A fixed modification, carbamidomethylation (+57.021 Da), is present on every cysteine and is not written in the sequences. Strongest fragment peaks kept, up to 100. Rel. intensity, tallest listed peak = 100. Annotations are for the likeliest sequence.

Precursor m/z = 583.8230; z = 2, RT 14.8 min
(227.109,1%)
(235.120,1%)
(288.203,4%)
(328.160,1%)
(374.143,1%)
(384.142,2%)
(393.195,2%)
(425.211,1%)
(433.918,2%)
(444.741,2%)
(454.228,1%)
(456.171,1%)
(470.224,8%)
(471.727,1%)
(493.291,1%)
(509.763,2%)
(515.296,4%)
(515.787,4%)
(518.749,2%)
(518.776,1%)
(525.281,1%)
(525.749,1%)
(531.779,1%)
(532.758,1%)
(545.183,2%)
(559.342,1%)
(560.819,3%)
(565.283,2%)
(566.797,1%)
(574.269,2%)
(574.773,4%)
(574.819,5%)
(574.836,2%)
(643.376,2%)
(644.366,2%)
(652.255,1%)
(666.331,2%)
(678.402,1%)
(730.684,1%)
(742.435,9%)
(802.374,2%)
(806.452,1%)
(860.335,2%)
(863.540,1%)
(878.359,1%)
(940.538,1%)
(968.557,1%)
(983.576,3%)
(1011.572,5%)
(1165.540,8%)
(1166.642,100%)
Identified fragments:
328.160,y3
425.211,y4
574.819,parent-H2O(2+)
643.376,b6
742.435,b7
806.452,y8
940.538,b9
983.576,a10
1011.572,b10
1166.642,parent
Top hit: GFRPGKVPTAH
Est. probability: 85%
Modifications: none | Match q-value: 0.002 | Species: Caulobacter vibrioides | Order not fixed by the main ion series: G1-R3, P4-K6

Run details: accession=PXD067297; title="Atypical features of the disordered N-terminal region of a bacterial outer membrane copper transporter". The material is from Caulobacter vibrioides NA1000. Conditions of this sample: strain: NA1000; medium: PYE. Protease: trypsin. Measured on timsTOF Pro.